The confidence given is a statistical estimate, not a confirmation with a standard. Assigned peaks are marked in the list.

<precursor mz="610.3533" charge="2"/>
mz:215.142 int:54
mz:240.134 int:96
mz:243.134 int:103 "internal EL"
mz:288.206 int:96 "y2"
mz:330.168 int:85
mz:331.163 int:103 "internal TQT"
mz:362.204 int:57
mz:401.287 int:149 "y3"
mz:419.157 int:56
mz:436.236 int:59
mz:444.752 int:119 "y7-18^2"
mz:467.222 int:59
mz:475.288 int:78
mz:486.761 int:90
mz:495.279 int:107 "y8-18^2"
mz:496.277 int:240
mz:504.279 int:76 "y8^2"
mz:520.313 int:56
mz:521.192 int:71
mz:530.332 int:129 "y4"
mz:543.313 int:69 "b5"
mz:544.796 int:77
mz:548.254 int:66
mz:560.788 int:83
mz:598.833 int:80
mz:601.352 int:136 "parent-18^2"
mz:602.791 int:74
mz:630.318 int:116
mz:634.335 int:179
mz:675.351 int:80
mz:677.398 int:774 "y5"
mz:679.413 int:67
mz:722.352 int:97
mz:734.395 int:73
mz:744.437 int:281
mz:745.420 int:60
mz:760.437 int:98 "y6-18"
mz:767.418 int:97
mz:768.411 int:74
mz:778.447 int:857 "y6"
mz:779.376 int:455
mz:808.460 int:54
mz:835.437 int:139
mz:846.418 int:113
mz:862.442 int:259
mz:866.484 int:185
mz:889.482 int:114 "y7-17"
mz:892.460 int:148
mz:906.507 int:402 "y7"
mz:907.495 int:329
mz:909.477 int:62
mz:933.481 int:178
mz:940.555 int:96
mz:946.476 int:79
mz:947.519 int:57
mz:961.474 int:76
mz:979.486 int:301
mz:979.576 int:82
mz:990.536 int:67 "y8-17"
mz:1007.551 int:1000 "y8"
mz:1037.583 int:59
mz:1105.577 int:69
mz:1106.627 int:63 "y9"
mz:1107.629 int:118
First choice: LVTQTFELIR - very strong, 99%
Formula: C56H94N14O16
Monoisotopic mass: 1218.6972 Da
Mass error: -4.2 ppm
Share of listed intensity explained: 45%
Order not shown by the fragments: I9-R10

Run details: The sample was obtained from Adineta vaga. Recorded for this sample: material: whole animal soluble protein extract. The digest was prepared with trypsin. Spectra were acquired on timsTOF Pro.